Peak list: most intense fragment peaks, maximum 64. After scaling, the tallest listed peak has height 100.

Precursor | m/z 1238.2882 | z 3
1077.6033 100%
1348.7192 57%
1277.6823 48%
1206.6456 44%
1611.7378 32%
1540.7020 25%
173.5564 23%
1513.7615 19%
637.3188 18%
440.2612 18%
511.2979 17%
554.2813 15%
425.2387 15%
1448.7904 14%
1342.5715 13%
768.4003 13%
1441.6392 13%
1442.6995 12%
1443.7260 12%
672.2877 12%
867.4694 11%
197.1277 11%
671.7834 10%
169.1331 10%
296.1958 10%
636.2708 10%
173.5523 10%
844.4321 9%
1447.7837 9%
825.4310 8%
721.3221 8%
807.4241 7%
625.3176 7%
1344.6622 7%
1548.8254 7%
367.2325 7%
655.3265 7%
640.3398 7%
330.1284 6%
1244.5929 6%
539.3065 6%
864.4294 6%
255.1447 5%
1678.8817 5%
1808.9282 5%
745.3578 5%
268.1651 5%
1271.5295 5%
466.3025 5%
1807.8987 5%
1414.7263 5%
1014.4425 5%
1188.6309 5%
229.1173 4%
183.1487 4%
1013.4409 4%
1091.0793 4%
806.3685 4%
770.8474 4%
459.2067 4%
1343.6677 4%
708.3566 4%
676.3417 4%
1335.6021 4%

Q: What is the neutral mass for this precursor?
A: That works out to 3711.843 Da: (m/z − 1.00728) × 3.

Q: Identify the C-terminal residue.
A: Arginine, i.e. R.

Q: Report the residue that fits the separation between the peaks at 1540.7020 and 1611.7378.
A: The gap comes to 71.0358. The residue that fits is alanine (A), residue mass 71.0371.

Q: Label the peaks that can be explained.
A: 440.2612 is y4, 511.2979 is y5, 640.3398 is y6, 768.4003 is y7, 867.4694 is y8, 1077.6033 is y10, 539.3065 is y10++, 1206.6456 is y11, 1277.6823 is y12, 1348.7192 is y13, 1447.7837 is y14, 1548.8254 is y15, 676.3417 is b5, 1013.4409 is b8, 1271.5295 is b10, 636.2708 is b10++, 1342.5715 is b11, 671.7834 is b11++, 1441.6392 is b12, 721.3221 is b12++, 1540.7020 is b13, 770.8474 is b13++, 1611.7378 is b14, 806.3685 is b14++, 255.1447 is y2-NH3, 425.2387 is y8-H2O++, 1188.6309 is y11-H2O, 745.3578 is b6-H3PO4, 844.4321 is b7-H3PO4, 1244.5929 is b11-H3PO4, 1343.6677 is b12-H3PO4, 1513.7615 is b14-H3PO4, 1808.9282 is b17-H3PO4, 169.1331 is internal PV-CO, 197.1277 is internal PV, 229.1173 is internal VE, 268.1651 is internal VAP, 296.1958 is internal PVV, 330.1284 is internal AEE, 367.2325 is internal VVAP, 459.2067 is internal VEET, 554.2813 is internal PVVEE, 655.3265 is internal PVVEET, 672.2877 is b11++ isotope, 1014.4425 is b8 isotope, 1448.7904 is y14 isotope

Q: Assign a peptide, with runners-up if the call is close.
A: VRYEQS(+79.97)VAEEAVVAPVVEETVAAEPIVQEAPAPR
Confidence: high, 99%

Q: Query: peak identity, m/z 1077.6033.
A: That's y10 at m/z 1077.6033, in other words the last 10 residues (PIVQEAPAPR), charge 1+.

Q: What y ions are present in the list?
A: y4, y5, y6, y7, y8, y10, y11, y12, y13, y14 and y15.

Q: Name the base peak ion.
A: What appears at m/z 1077.6033 is y10, namely the last 10 residues (PIVQEAPAPR), charge 1+.